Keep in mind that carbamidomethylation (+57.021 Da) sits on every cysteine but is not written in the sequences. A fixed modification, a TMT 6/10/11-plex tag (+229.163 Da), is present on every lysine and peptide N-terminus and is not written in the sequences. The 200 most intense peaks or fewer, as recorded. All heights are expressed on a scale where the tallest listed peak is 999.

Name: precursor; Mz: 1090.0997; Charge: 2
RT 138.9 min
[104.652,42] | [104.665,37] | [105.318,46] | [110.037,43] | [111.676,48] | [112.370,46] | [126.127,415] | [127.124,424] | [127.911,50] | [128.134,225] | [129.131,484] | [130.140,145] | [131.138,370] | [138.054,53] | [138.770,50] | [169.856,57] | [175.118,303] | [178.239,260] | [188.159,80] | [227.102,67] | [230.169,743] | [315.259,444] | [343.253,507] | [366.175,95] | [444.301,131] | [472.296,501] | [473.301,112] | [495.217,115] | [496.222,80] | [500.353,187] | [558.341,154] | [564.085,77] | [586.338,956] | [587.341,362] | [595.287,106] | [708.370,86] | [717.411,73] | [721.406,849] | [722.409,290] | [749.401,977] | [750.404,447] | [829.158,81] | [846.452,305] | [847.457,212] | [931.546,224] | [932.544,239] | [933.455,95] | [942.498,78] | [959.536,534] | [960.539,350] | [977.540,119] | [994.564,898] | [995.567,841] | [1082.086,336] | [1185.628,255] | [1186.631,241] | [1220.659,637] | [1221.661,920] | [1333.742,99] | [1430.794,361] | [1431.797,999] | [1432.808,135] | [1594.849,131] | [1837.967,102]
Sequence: LENYPIPEPGPNEVLLR, 99%
PTMs: only the fixed ones
Chemical formula: C97[13C]4H160N23[15N]O29
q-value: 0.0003
From protein: Sorbitol dehydrogenase (SORD, A0ABI8A7R5)
Species: Felis catus
Neutral mass: 2178.185 Da
Peak labels: 126.127 is reporter ion | 127.124 is reporter ion | 128.134 is reporter ion | 129.131 is reporter ion | 130.140 is reporter ion | 131.138 is reporter ion | 175.118 is y1 | 227.102 is int PE | 230.169 is tag ion | 315.259 is a1 | 343.253 is b1 | 366.175 is int PGPN | 444.301 is a2 | 472.296 is b2 | 473.301 is b2 13C | 495.217 is int PGPNE | 496.222 is int PGPNE 13C | 500.353 is y4 | 558.341 is a3 | 586.338 is b3 | 587.341 is b3 13C | 721.406 is a4 | 722.409 is a4 13C | 749.401 is b4 | 750.404 is b4 13C | 846.452 is b5 | 847.457 is b5 13C | 931.546 is a6 | 932.544 is a6 13C | 959.536 is b6 | 960.539 is b6 13C | 977.540 is y9-NH3 | 994.564 is y9 | 995.567 is y9 13C | 1185.628 is b8 | 1186.631 is b8 13C | 1220.659 is y11 | 1221.661 is y11 13C | 1333.742 is y12 | 1430.794 is y13

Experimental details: Sample source (organism): Felis catus. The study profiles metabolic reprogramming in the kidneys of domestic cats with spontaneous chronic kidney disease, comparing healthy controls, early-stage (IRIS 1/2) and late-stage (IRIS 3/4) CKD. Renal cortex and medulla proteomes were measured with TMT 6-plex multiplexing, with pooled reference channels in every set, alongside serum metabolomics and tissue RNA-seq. Sample conditions: material: kidney cortex. The protein sample was treated with trypsin for digestion. The mass spectrometer used for acquisition was Orbitrap Fusion Lumos.